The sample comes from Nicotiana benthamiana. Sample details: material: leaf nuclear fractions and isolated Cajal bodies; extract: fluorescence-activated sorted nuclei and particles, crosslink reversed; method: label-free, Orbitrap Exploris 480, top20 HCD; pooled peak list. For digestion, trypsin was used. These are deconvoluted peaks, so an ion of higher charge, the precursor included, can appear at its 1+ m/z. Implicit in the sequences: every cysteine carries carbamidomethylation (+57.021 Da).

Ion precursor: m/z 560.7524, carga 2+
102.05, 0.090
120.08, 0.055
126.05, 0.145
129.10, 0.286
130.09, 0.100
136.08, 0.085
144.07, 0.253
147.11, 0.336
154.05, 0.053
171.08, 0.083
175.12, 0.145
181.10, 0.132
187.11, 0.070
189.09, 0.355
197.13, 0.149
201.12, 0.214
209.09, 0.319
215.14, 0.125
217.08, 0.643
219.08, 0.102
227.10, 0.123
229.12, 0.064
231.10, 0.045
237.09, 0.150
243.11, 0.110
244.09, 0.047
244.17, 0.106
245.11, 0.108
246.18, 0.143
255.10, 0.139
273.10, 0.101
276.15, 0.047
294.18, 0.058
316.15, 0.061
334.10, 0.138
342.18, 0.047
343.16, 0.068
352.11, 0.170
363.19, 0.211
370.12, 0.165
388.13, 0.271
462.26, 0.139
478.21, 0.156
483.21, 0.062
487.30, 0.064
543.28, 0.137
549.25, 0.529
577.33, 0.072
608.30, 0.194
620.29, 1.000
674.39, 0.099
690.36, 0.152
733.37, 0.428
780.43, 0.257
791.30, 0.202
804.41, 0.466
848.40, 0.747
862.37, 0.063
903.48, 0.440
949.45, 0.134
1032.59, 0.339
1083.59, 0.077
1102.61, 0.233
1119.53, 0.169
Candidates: {"(ac)-ETDLAADSEK": "80%", "none of these": "20%"}
Measured neutral mass: 1119.490 Da
Assignments: 620.29 -> y6; 848.40 -> y8; 549.25 -> y5; 733.37 -> y7; 147.11 -> y1; 129.10 -> y1-H2O; 388.13 -> b3; 144.07 -> a1; 363.19 -> y3; 370.12 -> b3-H2O; 478.21 -> y4; 255.10 -> b2-H2O; 949.45 -> y9; 245.11 -> a2; 273.10 -> b2; 130.09 -> y1-NH3; 102.05 -> immonium E; 483.21 -> b4-H2O; 276.15 -> y2